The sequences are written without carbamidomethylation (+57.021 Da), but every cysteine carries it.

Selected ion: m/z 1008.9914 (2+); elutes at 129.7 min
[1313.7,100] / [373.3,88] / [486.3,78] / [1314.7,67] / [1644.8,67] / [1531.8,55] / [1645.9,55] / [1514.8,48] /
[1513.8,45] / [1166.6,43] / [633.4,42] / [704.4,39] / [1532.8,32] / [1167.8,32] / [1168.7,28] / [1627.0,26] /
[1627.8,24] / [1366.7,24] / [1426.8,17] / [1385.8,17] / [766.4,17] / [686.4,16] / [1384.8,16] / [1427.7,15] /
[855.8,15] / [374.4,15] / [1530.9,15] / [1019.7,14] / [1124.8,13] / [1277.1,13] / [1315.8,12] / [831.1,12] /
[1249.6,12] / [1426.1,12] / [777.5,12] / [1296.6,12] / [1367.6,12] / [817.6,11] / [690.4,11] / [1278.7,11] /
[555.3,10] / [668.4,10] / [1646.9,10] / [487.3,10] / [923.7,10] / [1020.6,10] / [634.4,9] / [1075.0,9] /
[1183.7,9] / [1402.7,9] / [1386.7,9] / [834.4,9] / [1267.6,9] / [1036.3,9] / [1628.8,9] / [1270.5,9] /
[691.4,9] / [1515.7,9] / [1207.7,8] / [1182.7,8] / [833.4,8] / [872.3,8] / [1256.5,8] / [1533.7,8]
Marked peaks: 373.3 -> y(3), 486.3 -> y(4), 633.4 -> y(5), 817.6 -> y(7), 1019.7 -> y(9), 1166.6 -> y(10), 1313.7 -> y(11), 1426.8 -> y(12), 1513.8 -> y(13), 831.1 -> y(14)^2, 1384.8 -> b(12), 1531.8 -> b(13), 1644.8 -> b(14), 833.4 -> b(7)-18, 834.4 -> b(7)-17, 1296.6 -> b(11)-17, 1366.7 -> b(12)-18, 686.4 -> y(6)-18 or b(6)-18, 704.4 -> b(6) or y(6), 374.4 -> y(3) M+1, 634.4 -> y(5) M+1, 1020.6 -> y(9) M+1, 1167.8 -> y(10) M+1, 1314.7 -> y(11) M+1, 1385.8 -> b(12) M+1, 1427.7 -> y(12) M+1, 1532.8 -> b(13) M+1, 1645.9 -> b(14) M+1
First choice: EINM[+15.9949]SLFM[+15.9949]DSLAFLPEK
Confidence: 99%
Mods: oxidation on M4 and oxidation on M8 | Chemical formula: C90H141N19O29S2 | Theoretical neutral mass: 2015.9584 Da | Share of listed intensity explained: 67% | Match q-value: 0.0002 | From protein: Uncharacterized protein (B9G79_05615, A0A1Z3N6G4) | Taxon: Bdellovibrio bacteriovorus

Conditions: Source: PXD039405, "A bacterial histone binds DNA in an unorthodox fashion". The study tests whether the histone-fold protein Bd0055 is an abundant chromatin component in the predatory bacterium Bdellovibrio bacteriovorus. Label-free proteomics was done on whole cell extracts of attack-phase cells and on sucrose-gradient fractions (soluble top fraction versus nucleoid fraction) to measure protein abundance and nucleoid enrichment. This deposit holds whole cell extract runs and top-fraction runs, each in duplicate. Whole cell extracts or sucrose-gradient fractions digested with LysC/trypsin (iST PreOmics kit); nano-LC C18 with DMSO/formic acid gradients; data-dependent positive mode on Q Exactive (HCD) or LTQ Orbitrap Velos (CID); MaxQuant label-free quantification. Experimental condition: organism: Bdellovibrio bacteriovorus; material: cells; extract: sucrose gradient top fraction (soluble cytosolic proteins); method: LTQ Orbitrap Velos, CID, 120 min stepped gradient. Proteins were proteolysed with trypsin. Fragmentation | CID. Fragment masses are of low resolution, good to about 0.5 m/z.